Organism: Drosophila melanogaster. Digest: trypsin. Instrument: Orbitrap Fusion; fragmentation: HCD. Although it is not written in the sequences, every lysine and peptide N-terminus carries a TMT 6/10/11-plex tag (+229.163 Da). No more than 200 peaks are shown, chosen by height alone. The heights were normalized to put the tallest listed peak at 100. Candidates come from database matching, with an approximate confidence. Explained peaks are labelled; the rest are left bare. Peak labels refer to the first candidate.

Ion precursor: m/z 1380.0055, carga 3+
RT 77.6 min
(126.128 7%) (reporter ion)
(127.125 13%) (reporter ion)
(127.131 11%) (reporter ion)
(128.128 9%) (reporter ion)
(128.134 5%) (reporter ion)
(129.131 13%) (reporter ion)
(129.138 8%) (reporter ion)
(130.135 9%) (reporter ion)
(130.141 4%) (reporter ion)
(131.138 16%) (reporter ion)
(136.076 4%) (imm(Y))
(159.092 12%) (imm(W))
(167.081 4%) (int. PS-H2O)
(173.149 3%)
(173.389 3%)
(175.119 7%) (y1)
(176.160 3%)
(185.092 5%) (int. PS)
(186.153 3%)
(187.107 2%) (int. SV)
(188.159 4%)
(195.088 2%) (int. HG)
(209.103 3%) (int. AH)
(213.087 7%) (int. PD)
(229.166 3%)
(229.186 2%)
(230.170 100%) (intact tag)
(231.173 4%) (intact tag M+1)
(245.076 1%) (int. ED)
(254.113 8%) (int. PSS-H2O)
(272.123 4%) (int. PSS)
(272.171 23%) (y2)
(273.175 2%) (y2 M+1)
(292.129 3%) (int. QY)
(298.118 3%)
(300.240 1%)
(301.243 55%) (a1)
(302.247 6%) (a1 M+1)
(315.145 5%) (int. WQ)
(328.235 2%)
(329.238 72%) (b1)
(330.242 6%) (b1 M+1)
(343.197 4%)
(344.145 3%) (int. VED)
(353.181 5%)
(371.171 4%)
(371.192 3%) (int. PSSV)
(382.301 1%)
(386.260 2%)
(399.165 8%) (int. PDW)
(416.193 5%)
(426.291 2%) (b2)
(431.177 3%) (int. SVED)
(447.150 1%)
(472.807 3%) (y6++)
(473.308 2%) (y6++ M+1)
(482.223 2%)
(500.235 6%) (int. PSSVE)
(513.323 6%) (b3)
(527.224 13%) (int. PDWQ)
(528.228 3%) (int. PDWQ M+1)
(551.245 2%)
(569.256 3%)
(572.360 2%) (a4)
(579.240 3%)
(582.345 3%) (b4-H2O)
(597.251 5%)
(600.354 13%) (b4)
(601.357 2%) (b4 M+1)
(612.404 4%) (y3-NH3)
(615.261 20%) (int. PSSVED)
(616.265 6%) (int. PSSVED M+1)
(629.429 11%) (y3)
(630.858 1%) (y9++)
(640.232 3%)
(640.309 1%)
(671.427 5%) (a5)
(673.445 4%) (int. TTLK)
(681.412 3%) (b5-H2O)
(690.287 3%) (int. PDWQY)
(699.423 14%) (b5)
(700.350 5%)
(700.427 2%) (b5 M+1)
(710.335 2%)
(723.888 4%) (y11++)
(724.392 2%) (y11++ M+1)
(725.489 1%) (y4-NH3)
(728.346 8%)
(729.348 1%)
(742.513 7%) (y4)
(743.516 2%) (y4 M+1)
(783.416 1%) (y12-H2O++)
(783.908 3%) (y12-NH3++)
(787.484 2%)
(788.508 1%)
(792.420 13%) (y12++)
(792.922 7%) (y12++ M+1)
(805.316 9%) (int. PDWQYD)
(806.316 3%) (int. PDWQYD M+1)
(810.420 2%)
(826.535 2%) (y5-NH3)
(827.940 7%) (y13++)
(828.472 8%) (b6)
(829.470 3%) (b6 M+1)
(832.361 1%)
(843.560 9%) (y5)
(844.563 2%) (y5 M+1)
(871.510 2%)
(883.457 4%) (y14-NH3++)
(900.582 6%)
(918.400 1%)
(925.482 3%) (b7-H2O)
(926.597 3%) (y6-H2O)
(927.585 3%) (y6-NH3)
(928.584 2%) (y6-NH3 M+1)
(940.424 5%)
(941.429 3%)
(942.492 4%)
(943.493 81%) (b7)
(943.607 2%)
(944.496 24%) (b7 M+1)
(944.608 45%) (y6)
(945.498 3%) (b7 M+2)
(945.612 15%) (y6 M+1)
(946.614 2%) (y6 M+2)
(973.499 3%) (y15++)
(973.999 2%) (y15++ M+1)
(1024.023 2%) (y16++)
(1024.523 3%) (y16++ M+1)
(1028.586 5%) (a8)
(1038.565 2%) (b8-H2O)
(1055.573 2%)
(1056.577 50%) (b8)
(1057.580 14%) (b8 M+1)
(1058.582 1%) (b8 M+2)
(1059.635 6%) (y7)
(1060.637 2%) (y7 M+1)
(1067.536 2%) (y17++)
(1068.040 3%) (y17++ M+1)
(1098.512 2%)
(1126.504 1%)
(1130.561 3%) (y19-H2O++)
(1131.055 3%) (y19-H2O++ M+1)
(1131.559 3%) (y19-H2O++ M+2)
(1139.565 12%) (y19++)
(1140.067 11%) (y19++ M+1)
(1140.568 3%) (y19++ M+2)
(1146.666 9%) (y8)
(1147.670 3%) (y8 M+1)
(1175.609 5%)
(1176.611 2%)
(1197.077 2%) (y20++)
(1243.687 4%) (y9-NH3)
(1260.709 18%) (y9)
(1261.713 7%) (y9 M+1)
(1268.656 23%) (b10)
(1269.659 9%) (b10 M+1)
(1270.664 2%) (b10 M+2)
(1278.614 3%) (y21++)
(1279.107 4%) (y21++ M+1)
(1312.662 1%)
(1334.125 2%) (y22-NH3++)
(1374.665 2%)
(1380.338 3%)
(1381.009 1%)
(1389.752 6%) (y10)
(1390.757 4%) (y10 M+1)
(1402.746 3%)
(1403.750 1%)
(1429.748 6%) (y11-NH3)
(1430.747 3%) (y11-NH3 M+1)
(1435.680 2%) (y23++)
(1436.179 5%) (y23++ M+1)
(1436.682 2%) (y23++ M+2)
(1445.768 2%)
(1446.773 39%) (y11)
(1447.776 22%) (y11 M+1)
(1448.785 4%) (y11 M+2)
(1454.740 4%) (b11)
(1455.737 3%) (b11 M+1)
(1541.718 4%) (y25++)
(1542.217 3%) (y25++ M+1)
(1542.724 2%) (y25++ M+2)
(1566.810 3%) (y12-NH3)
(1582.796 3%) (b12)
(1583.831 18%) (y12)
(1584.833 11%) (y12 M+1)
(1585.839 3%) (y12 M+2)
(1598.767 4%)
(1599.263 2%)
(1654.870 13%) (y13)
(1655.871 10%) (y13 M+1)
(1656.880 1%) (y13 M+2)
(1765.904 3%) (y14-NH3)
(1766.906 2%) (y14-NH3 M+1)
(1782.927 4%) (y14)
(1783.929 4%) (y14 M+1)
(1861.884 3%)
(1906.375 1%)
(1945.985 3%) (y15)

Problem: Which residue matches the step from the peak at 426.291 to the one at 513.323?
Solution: Gap 87.032: serine (S), residue mass 87.032.

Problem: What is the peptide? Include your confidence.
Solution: VPSSVEDLPDWQYDGSSTYQAHGENSDTTLKPR
Assignment confidence: 99%

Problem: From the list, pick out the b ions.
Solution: b1, b2, b3, b4, b5, b6, b7, b8, b10, b11 and b12.

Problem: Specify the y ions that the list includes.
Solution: y1, y2, y3, y4, y5, y6, y7, y8, y9, y10, y11, y12, y13, y14, y15, y16, y17, y19, y20, y21, y23 and y25.